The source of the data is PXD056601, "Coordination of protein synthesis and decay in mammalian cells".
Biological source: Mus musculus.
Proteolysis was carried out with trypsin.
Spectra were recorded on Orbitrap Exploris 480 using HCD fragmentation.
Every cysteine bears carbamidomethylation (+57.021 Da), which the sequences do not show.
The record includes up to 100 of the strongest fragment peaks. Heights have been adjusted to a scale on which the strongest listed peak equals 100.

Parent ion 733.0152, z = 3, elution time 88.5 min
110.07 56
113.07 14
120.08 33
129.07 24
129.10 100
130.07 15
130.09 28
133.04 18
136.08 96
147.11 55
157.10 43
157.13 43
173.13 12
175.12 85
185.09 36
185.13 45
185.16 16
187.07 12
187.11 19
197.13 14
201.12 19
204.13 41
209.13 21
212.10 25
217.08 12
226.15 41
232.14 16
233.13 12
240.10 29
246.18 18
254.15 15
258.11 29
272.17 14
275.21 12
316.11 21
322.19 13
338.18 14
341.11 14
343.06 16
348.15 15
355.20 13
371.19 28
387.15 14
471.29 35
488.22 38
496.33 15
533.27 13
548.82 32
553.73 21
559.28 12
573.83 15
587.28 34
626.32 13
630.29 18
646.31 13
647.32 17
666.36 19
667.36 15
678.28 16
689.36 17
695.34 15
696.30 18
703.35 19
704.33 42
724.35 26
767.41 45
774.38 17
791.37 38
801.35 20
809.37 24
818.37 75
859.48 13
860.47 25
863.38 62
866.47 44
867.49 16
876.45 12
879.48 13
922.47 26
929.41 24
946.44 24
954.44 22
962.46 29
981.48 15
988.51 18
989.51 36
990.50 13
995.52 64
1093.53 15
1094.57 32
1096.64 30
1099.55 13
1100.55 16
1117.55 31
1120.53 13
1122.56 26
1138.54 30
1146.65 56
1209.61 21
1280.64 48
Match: EDVQHSIITDLQNGNEQTR [probable]
Modified residues: none
Molecular formula: C89H145N29O36
Explained intensity: 22%
From protein: DNA polymerase delta catalytic subunit (Pold1, P52431)
Protein positions: 485-503
Taxon: Mus musculus
Measured neutral mass: 2196.024 Da
Stretches of unproven order: E1-S6, T9-D10, E16-T18
Assigned peaks: [(175.12, "y1"), (818.37, "y7"), (110.07, "imm(H)"), (704.33, "y6"), (791.37, "b7-H2O"), (1138.54, "b10"), (922.47, "b8"), (809.37, "b7"), (946.44, "y8"), (929.41, "y8-NH3"), (801.35, "y7-NH3"), (630.29, "y5-NH3"), (696.30, "b6"), (647.32, "y5"), (678.28, "b6-H2O"), (338.18, "int(HSI)"), (626.32, "b11²⁺"), (1120.53, "b10-H2O"), (533.27, "y4"), (217.08, "a2")]